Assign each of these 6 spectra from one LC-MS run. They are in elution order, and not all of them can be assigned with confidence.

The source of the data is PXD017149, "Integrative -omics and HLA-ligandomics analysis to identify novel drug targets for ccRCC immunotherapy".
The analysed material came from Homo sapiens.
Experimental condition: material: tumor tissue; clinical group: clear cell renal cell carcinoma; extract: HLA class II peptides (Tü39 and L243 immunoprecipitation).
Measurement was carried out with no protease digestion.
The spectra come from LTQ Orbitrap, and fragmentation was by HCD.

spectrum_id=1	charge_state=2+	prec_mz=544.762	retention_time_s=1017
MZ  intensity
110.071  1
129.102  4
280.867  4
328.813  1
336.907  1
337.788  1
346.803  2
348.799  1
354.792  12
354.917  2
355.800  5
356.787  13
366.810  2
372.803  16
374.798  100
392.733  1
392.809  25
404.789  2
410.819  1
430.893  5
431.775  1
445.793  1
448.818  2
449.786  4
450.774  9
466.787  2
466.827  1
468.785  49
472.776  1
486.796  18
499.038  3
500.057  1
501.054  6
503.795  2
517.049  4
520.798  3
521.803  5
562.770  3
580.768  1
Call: no peptide assigned
Neutral mass: 1087.509 Da

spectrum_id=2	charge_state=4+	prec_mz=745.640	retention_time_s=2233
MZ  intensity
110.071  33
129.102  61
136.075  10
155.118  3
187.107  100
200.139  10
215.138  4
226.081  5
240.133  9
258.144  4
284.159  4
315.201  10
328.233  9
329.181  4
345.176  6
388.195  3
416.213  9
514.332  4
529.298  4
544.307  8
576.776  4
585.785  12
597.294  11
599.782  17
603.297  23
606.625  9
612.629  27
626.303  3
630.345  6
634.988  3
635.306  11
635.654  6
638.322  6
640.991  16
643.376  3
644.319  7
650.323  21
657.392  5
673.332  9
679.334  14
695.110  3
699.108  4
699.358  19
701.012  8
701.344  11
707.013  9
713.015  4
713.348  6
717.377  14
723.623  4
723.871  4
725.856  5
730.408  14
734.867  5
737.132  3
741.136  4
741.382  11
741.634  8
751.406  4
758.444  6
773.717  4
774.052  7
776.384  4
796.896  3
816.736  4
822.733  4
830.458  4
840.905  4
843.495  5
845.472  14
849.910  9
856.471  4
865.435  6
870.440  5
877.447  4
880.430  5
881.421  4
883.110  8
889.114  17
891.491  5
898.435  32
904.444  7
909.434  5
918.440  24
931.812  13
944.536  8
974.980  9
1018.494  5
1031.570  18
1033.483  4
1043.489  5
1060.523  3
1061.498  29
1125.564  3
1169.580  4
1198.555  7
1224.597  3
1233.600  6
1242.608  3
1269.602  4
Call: not identified
Neutral mass: 2978.531 Da

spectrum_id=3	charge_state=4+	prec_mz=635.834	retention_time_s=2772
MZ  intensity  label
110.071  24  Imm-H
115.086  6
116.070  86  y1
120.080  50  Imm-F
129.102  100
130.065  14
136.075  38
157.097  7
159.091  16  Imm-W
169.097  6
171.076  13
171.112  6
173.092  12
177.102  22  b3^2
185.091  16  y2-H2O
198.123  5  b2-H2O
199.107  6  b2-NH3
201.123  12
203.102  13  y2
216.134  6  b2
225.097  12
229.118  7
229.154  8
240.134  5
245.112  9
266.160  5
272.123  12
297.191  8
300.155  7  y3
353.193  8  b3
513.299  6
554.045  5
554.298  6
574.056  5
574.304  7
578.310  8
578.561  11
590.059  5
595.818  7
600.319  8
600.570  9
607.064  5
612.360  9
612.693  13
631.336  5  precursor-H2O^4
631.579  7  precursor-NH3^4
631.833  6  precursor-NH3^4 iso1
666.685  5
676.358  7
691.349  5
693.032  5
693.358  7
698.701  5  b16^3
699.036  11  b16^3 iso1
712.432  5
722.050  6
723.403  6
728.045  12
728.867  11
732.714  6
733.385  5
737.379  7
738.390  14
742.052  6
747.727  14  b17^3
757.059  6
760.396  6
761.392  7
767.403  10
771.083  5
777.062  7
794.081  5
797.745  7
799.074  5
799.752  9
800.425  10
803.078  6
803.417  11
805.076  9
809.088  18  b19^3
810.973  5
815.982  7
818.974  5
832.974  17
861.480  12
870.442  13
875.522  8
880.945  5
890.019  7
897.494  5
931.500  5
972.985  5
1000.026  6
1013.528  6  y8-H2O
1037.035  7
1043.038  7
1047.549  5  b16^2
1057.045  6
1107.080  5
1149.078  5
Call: KSHKWDRELISERWKNFPSP - 90%
Matched intensity: 32%; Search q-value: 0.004; Neutral mass: 2539.307 Da

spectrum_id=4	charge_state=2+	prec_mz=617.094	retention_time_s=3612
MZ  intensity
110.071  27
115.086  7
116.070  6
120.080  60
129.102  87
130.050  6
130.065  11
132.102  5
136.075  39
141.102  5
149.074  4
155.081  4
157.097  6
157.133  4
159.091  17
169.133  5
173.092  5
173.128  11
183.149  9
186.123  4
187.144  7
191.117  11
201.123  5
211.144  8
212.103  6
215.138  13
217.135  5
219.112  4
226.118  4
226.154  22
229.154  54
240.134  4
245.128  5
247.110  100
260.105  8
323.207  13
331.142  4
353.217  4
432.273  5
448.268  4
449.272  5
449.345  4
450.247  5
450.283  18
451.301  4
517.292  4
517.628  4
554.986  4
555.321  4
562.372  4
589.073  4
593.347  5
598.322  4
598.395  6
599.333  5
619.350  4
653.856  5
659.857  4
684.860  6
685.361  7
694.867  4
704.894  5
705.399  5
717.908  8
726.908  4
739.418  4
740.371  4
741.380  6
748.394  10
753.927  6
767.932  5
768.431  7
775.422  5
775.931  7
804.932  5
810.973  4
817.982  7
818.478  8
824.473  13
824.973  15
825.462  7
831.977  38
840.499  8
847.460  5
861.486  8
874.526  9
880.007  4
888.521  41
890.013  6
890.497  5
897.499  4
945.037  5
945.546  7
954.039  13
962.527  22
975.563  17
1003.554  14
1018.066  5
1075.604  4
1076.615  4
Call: no peptide assigned
Neutral mass: 1232.173 Da

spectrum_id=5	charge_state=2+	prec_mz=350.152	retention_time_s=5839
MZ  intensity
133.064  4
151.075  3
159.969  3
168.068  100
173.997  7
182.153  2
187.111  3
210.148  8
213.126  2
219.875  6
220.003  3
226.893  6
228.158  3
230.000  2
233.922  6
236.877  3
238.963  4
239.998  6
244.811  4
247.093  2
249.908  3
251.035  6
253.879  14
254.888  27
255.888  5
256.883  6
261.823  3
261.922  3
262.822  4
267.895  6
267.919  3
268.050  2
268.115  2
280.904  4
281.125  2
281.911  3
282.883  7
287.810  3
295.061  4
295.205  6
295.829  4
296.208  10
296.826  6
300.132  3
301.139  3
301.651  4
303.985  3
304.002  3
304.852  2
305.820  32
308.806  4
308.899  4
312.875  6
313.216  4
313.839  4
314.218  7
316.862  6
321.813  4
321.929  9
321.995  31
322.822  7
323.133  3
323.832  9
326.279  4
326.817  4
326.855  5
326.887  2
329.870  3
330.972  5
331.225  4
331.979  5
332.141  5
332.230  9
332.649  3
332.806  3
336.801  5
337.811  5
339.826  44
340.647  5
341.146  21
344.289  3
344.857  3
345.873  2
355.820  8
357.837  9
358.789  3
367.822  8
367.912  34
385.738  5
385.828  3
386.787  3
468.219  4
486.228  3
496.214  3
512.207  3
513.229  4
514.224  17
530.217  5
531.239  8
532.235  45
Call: no peptide assigned
Neutral mass: 698.289 Da

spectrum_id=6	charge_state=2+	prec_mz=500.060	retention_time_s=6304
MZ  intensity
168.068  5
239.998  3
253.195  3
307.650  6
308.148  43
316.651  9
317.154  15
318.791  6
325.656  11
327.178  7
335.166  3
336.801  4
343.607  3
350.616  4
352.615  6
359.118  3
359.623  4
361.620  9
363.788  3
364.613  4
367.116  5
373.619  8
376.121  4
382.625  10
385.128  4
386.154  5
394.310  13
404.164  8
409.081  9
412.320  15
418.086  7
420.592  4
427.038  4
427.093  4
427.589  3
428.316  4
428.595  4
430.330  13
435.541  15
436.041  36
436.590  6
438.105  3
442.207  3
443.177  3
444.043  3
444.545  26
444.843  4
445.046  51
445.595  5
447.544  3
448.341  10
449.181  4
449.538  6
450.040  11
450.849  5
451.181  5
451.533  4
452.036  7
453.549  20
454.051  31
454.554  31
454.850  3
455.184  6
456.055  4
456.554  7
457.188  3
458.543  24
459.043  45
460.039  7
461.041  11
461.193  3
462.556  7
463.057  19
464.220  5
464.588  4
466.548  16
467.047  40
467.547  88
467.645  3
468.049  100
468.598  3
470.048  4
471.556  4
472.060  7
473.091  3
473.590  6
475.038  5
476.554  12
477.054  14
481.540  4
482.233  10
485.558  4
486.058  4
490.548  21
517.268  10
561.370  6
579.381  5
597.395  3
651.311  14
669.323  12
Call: no reliable match
Neutral mass: 998.105 Da